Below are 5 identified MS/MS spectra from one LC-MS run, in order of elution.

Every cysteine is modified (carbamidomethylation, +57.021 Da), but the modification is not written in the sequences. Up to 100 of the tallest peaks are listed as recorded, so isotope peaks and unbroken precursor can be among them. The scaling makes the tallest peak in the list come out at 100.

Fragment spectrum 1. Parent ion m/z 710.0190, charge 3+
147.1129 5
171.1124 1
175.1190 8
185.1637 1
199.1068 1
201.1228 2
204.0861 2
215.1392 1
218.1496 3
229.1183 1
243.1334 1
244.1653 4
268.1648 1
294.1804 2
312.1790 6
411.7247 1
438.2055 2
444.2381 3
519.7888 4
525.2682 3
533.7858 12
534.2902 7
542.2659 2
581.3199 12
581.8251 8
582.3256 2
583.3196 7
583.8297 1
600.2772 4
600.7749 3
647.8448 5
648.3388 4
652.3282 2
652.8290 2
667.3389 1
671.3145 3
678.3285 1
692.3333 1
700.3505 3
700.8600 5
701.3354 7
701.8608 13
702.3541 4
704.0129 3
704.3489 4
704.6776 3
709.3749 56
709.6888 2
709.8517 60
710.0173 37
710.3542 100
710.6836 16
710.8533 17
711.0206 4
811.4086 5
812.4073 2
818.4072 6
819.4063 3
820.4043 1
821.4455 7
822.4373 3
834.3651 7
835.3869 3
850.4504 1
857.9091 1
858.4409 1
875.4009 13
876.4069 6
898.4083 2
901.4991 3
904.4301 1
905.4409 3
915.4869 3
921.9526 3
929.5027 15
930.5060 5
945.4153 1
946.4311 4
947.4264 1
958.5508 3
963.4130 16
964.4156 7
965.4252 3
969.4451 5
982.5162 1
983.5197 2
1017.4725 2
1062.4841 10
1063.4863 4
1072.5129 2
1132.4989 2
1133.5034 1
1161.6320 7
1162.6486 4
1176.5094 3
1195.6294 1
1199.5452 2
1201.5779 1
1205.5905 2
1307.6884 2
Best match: ERGITISTAHVEYETEHR (prob. 0.99)
Cleavages seen: 9 of 17 | Stretches of unproven order: E1-R2, G3-A9, T15-E16
Ions assigned: 175.1190 y1, 312.1790 y2, 525.2682 b10-17(2+), 533.7858 b10(2+), 534.2902 b10(2+) 13C, 542.2659 y4, 583.3196 b11(2+), 600.2772 y9(2+), 600.7749 y9(2+) 13C, 647.8448 b12(2+), 671.3145 y5, 704.0129 parent-18(3+), 704.3489 parent-18(3+) 13C, 704.6776 parent-18(3+) 13C2, 710.0173 parent(3+), 834.3651 y6, 921.9526 y16(2+), 929.5027 b9, 930.5060 b9 13C, 945.4153 y7-18, 963.4130 y7, 964.4156 y7 13C, 965.4252 y7 13C2, 1062.4841 y8, 1063.4863 y8 13C, 1199.5452 y9

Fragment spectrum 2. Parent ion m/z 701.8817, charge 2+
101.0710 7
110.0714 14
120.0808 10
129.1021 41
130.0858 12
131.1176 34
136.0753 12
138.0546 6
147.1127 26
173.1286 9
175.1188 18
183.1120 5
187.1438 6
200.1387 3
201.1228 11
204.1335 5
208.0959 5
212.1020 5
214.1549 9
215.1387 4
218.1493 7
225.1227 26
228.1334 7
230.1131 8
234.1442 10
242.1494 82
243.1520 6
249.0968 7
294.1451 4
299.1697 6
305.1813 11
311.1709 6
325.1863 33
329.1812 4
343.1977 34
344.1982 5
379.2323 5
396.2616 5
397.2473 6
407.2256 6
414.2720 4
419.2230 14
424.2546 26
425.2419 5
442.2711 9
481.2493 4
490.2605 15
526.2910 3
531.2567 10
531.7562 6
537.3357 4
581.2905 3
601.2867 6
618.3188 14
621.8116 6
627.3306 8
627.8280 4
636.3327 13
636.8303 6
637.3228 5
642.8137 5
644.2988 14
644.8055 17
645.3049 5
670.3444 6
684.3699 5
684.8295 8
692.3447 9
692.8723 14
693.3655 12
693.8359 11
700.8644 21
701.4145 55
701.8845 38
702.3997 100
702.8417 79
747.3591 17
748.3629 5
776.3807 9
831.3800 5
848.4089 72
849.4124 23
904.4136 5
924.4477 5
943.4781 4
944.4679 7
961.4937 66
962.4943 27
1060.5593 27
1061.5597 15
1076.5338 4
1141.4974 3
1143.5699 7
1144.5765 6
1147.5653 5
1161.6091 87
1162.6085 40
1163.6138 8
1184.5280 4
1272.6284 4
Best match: IQTVITEQANASK (prob. 0.99)
Cleavages seen: 11 of 12 | Stretches of unproven order: I1-Q2
Ions assigned: 101.0710 Q immonium, 129.1021 y1-18, 130.0858 y1-17, 147.1127 y1, 173.1286 internal-TV-28, 183.1120 internal-TV-18, 187.1438 internal-IT-28, 201.1228 internal-TV, 212.1020 internal-QT-18, 214.1549 a2, 215.1387 internal-IT, 225.1227 b2-17, 230.1131 internal-QT, 234.1442 y2, 242.1494 b2, 243.1520 b2 13C, 305.1813 y3, 311.1709 internal-QTV-18, 325.1863 b3-18, 329.1812 internal-QTV, 343.1977 b3, 344.1982 b3 13C, 419.2230 y4, 424.2546 b4-18, 425.2419 b4-17, 481.2493 y9(2+), 490.2605 y5, 537.3357 b5-18, 601.2867 y6-17, 618.3188 y6, 636.3327 y12-18(2+), 636.8303 y12-18(2+) 13C, 692.8723 parent-18(2+), 693.3655 parent-17(2+), 747.3591 y7, 748.3629 y7 13C, 831.3800 y8-17, 848.4089 y8, 849.4124 y8 13C, 943.4781 y9-18, 944.4679 y9-17, 961.4937 y9, 962.4943 y9 13C, 1060.5593 y10, 1061.5597 y10 13C, 1161.6091 y11, 1162.6085 y11 13C, 1163.6138 y11 13C2

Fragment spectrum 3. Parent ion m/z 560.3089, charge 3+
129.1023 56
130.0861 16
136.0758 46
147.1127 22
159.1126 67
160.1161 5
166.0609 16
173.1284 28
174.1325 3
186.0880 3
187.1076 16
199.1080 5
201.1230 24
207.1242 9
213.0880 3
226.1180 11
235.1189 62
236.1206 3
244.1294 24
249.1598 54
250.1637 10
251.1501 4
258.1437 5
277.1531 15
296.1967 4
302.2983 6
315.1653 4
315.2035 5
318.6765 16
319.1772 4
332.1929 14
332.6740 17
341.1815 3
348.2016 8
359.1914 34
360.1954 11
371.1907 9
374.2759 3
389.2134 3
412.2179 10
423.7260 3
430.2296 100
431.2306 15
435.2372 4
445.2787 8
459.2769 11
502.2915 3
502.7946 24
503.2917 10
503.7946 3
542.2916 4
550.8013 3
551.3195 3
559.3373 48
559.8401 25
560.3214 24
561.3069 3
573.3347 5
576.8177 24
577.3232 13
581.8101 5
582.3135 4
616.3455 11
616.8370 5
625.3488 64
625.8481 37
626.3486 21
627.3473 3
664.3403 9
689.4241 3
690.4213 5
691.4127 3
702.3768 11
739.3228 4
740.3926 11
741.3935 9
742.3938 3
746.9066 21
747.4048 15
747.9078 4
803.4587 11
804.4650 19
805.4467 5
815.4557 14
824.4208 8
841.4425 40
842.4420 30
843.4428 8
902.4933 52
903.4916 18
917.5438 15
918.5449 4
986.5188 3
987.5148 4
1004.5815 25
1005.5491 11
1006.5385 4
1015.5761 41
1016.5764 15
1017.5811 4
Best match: SVKDPHLSLEQLGQK (prob. 0.99)
Cleavages seen: 12 of 14 | Source protein: Mucin-2 (MUC2, Q02817) | Protein positions: 1340-1354 | Stretches of unproven order: S1-V2, G13-Q14
Ions assigned: 129.1023 y1-18, 130.0861 y1-17, 147.1127 y1, 159.1126 a2, 160.1161 a2 13C, 173.1284 internal-LS-28, 174.1325 internal-LS-28 13C, 186.0880 internal-GQ, 187.1076 b2, 201.1230 internal-LS, 207.1242 internal-PH-28, 213.0880 internal-DP, 235.1189 internal-PH, 236.1206 internal-PH 13C, 244.1294 internal-KD, 251.1501 internal-HL, 258.1437 y2-17, 315.1653 y3-17, 315.2035 b3, 332.1929 y3, 332.6740 b6(2+), 341.1815 internal-KDP, 348.2016 internal-PHL, 371.1907 internal-LEQ, 389.2134 b7(2+), 412.2179 b4-18, 423.7260 b8-18(2+), 430.2296 b4, 431.2306 b4 13C, 435.2372 internal-PHLS, 445.2787 y4, 573.3347 y5, 576.8177 y10(2+), 577.3232 y10(2+) 13C, 616.3455 y11-18(2+), 616.8370 y11-17(2+), 625.3488 y11(2+), 625.8481 y11(2+) 13C, 626.3486 y11(2+) 13C2, 664.3403 b6, 702.3768 y6, 746.9066 y13(2+), 747.4048 y13(2+) 13C, 747.9078 y13(2+) 13C2, 815.4557 y7, 902.4933 y8, 903.4916 y8 13C, 1015.5761 y9, 1016.5764 y9 13C, 1017.5811 y9 13C2

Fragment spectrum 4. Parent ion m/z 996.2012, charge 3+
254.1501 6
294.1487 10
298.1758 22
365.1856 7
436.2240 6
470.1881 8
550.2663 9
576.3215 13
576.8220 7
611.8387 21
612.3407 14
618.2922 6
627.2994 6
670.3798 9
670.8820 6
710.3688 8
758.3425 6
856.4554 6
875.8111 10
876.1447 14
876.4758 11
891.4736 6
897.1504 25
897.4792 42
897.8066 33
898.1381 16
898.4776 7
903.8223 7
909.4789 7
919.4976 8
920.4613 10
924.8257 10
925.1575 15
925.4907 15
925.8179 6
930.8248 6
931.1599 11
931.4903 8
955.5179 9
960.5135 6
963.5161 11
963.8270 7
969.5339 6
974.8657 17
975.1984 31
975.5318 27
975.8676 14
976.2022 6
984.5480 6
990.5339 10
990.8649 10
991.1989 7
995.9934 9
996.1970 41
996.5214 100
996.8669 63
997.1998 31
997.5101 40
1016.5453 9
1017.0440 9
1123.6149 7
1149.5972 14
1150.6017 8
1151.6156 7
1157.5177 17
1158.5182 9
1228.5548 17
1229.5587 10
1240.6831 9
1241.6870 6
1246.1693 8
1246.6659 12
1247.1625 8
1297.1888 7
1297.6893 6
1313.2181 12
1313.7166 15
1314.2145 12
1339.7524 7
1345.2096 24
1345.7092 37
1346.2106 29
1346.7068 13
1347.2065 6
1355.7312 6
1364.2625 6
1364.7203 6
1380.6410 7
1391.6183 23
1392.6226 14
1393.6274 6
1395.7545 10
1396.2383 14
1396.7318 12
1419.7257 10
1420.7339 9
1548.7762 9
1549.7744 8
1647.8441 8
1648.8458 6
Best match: VPTPTGSTTILTAVVEGNVTKEQINAAM(ox)K (prob. 0.98)
Cleavages seen: 16 of 28 | Stretches of unproven order: V1-P2, P4-T5, G6-T8, T9-I10, L11-T12, G17-V19, T20-K21, E22-I24, M28-K29
Ions assigned: 294.1487 y2, 298.1758 b3, 365.1856 y3, 436.2240 y4, 550.2663 y5, 710.3688 y13(2+), 856.4554 y8-64, 897.1504 y26(3+), 897.4792 y26(3+) 13C, 897.8066 y26(3+) 13C2, 898.1381 y26(3+) 13C3, 909.4789 y17(2+), 920.4613 y8, 930.8248 y27(3+), 931.1599 y27(3+) 13C, 931.4903 y27(3+) 13C2, 955.5179 b10, 974.8657 parent-64(3+), 975.1984 parent-64(3+) 13C, 975.5318 parent-64(3+) 13C2, 975.8676 parent-64(3+) 13C3, 984.5480 y9-64, 990.5339 parent-17(3+), 990.8649 parent-17(3+) 13C, 991.1989 parent-17(3+) 13C2, 996.1970 parent(3+), 1016.5453 y19(2+), 1017.0440 y19(2+) 13C, 1123.6149 y21(2+), 1149.5972 y10, 1150.6017 y10 13C, 1240.6831 b13, 1241.6870 b13 13C, 1246.1693 y24(2+), 1246.6659 y24(2+) 13C, 1247.1625 y24(2+) 13C2, 1313.2181 y26-64(2+), 1313.7166 y26-64(2+) 13C, 1314.2145 y26-64(2+) 13C2, 1339.7524 b14, 1345.2096 y26(2+), 1345.7092 y26(2+) 13C, 1346.2106 y26(2+) 13C2, 1346.7068 y26(2+) 13C3, 1355.7312 y13-64, 1395.7545 y27(2+), 1419.7257 y13, 1420.7339 y13 13C, 1548.7762 y14, 1549.7744 y14 13C, 1647.8441 y15, 1648.8458 y15 13C

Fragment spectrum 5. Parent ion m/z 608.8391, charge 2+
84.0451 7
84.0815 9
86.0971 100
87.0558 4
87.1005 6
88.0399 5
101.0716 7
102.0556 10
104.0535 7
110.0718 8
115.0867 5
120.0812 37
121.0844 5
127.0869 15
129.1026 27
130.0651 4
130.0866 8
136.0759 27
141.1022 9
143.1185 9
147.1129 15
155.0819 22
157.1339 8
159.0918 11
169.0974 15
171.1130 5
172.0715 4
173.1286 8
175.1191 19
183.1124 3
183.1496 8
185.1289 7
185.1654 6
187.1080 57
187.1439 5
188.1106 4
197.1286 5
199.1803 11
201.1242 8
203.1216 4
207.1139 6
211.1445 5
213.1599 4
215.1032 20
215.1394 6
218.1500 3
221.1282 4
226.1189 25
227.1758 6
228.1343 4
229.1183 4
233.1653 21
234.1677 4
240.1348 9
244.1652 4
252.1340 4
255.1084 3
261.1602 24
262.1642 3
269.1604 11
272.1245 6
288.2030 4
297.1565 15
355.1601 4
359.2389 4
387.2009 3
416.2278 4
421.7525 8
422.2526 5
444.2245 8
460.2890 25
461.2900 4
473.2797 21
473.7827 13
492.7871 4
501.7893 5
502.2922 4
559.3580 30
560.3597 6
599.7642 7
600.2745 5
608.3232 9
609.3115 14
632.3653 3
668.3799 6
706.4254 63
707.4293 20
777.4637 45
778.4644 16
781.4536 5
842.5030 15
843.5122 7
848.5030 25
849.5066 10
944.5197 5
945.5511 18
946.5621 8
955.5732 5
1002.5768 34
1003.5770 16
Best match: DVGPAAFVTALR (prob. 0.99)
Cleavages seen: 10 of 11 | Stretches of unproven order: D1-V2
Ions assigned: 86.0971 L/I immonium, 87.1005 L/I immonium 13C, 88.0399 a1, 120.0812 F immonium, 121.0844 F immonium 13C, 127.0869 internal-GP-28, 141.1022 internal-PA-28, 155.0819 internal-GP, 157.1339 internal-AL-28, 169.0974 internal-PA, 173.1286 internal-VT-28, 175.1191 y1, 183.1124 internal-VT-18, 185.1289 internal-AL, 187.1080 a2, 188.1106 a2 13C, 201.1242 internal-VT, 215.1032 b2, 226.1189 internal-GPA, 240.1348 internal-PAA, 272.1245 b3, 288.2030 y2, 297.1565 internal-GPAA, 359.2389 y3, 387.2009 internal-PAAF, 460.2890 y4, 461.2900 y4 13C, 473.2797 y9(2+), 473.7827 y9(2+) 13C, 492.7871 y10-18(2+), 501.7893 y10(2+), 502.2922 y10(2+) 13C, 559.3580 y5, 560.3597 y5 13C, 706.4254 y6, 707.4293 y6 13C, 777.4637 y7, 778.4644 y7 13C, 848.5030 y8, 849.5066 y8 13C, 945.5511 y9, 946.5621 y9 13C, 1002.5768 y10, 1003.5770 y10 13C

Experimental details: The protease here was trypsin.